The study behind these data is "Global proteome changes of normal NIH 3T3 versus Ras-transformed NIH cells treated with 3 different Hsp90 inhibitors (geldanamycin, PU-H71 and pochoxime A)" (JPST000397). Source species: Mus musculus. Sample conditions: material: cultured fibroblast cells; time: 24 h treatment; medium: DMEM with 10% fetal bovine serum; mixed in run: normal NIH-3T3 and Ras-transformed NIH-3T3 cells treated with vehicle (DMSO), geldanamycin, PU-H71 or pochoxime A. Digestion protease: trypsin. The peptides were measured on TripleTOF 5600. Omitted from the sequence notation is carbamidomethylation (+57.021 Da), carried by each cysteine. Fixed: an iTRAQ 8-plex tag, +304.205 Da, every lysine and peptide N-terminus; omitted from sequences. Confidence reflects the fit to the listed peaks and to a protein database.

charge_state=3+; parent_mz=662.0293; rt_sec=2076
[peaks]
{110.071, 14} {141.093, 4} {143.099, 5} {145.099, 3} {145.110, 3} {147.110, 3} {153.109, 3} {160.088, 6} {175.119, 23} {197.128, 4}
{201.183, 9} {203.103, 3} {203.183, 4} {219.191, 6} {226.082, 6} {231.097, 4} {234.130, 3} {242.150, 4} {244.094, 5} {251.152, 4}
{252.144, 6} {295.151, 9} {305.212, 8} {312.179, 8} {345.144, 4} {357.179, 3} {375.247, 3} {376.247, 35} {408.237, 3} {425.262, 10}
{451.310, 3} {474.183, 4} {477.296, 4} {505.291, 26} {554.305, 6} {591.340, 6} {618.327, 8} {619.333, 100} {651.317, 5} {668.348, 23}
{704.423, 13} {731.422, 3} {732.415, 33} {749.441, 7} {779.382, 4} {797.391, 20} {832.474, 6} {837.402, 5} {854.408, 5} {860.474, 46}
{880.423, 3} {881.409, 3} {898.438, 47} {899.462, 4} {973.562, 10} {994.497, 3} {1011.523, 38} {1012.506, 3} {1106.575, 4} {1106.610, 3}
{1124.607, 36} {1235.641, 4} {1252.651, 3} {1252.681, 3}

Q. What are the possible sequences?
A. AENLQLLTENELHR (confidence 0.99)

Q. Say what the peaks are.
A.
175.119  y1
312.179  y2
425.262  y3
554.305  y4
668.348  y5
797.391  y6
898.438  y7
1011.523  y8
1124.607  y9
1252.651  y10
376.247  b1
505.291  b2
619.333  b3
732.415  b4
860.474  b5
973.562  b6
295.151  y2-NH3
408.237  y3-NH3
651.317  y5-NH3
779.382  y6-H2O
880.423  y7-H2O
881.409  y7-NH3
994.497  y8-NH3
1235.641  y10-NH3
618.327  y10-NH3 2+
477.296  a2
591.340  a3
704.423  a4
203.103  internal-TE-CO
226.082  internal-EN-H2O
231.097  internal-TE
242.150  internal-LQ
244.094  internal-EN
251.152  internal-LH
357.179  internal-ENL
474.183  internal-TENE
110.071  imm. H
305.212  intact tag

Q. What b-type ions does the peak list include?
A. b1, b2, b3, b4, b5 and b6.

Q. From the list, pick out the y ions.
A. y1, y2, y3, y4, y5, y6, y7, y8, y9 and y10.

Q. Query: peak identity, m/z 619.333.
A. Peak at m/z 619.333, assigned b3: the first 3 residues (AEN), charge 1+.

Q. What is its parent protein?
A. Protein HEXIM1 (Hexim1, Q8R409), residues 331 to 344.